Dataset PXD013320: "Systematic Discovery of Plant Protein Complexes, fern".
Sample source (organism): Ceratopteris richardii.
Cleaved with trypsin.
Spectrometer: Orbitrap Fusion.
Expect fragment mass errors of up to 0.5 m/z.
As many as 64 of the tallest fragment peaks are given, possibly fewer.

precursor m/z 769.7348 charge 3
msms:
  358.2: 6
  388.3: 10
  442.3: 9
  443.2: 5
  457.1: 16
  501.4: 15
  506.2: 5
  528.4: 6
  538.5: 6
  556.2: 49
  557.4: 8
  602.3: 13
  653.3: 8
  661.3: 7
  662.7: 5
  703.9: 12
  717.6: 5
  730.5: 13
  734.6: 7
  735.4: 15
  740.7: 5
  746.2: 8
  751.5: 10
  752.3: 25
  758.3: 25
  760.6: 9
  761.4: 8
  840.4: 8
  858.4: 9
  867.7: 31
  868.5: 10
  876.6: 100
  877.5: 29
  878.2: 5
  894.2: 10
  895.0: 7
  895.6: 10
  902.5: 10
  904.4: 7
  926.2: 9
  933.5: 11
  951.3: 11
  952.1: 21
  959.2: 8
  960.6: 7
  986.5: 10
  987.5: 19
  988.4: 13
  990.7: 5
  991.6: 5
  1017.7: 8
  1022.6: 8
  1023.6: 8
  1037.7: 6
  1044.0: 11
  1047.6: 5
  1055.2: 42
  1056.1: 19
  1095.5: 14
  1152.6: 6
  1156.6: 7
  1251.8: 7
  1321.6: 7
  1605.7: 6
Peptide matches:
- VVEEVPWFGLEQEYTLLQK - very strong
Modifications: none | Explained intensity: 42% | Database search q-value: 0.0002 | Protein match: Glutamine synthetase (KP509_26G044000, A0A8T2RN05) | Residues: 118-136 | Protein's organism: Ceratopteris richardii | Precursor neutral mass: 2306.183 Da | Order not fixed by the main ion series: W7-F8, G9-L10, Q12-Y14, L17-K19
Ion assignments: {"y3+ +LQK": 388.3, "y4+ +L": 501.4, "y5+ +T": 602.3, "y8+ +QEY": 1022.6, "y11+ +GLE": 1321.6, "y11++": 661.3, "y14++ +PWF": 876.6, "y15++ +V": 926.2, "y16++ +E": 990.7, "y17++ +E": 1055.2, "b4+": 457.1, "b5+ +V": 556.2, "b6+ +P": 653.3, "b8+ +WF": 986.5, "b10+ +GL": 1156.6, "b16++": 960.6, "y18-H2O++": 1095.5, "a5+": 528.4, "b5+ isotope": 557.4}